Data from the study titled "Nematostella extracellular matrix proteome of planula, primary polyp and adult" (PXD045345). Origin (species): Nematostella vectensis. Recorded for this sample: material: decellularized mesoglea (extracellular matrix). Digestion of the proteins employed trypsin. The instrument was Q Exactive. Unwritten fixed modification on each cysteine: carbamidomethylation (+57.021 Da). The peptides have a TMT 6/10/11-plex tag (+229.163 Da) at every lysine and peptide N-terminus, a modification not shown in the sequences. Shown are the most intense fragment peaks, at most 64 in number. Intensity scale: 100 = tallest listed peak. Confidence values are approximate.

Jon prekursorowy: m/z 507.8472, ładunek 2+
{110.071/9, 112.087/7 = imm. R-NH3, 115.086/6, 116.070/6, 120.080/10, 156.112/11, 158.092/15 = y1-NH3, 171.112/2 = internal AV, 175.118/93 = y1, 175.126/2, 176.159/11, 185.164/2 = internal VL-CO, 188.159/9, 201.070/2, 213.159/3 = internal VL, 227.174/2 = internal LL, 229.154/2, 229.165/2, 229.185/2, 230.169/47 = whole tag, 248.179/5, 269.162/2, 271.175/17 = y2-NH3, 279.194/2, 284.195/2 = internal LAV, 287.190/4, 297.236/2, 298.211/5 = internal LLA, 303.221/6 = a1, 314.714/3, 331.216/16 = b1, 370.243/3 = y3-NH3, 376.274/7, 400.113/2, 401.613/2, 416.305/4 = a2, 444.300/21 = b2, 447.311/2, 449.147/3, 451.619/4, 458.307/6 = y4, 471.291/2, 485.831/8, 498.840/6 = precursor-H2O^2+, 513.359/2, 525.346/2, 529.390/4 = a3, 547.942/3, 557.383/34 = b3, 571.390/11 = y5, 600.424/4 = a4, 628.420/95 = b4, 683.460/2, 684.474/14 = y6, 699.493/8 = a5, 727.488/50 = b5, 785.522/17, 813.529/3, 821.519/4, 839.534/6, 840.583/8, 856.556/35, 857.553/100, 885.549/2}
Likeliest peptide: TLLAVLR - 0.99
Modified residues: only the fixed ones; Theoretical neutral mass: 1013.6800 Da; Error: -0.2 ppm; Share of listed intensity explained: 61%; Cleavages seen: 6 of 6; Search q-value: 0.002; Organism: Nematostella vectensis; Residues the ladder does not order: none